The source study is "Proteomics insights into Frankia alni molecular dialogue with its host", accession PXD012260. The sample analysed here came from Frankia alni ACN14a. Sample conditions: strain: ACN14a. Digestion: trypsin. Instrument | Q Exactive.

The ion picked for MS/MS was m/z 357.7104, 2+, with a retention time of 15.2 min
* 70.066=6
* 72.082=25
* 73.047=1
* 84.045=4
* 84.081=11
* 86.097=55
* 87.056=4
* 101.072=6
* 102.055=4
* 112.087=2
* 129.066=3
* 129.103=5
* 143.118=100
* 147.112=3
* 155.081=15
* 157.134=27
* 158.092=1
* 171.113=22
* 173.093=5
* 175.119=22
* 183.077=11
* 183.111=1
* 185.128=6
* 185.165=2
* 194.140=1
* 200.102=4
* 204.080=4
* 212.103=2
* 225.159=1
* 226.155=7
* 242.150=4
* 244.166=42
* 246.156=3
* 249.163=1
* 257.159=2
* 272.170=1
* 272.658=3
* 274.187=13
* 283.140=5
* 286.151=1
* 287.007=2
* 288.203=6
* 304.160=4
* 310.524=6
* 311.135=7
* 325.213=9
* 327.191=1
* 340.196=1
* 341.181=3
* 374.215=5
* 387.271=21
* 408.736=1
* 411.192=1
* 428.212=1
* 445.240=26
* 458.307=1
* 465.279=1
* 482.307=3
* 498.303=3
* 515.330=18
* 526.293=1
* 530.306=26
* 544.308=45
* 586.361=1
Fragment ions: {"immonium P": 70.066, "immonium V": 72.082, "immonium K-NH3": 84.081, "immonium L/I": 86.097, "immonium N": 87.056, "y1-H2O": 129.103, "a2": 143.118, "y1": 147.112, "b2": 171.113, "int. NP": 212.103, "y2-H2O": 226.155, "y2": 244.166, "y5^2+": 272.658, "y3-H2O": 340.196, "y3-NH3": 341.181, "y4-NH3": 428.212, "y4": 445.240, "y5-H2O": 526.293, "y5": 544.308}
Putative IDs:
1. GLVSNPK | good, 90%
Mods: none | Molecular formula: C31H55N9O10 | Calculated mass: 713.4072 Da | Error: -1.3 ppm | Matched intensity: 57% | Bonds covered: 4 of 6 | Protein match: DNA-directed RNA polymerase subunit beta' (rpoC, Q0RRS9) | Position in protein: 808-814 | Observed mass: 713.406 Da | Order not fixed by the main ion series: G1-L2, S4-N5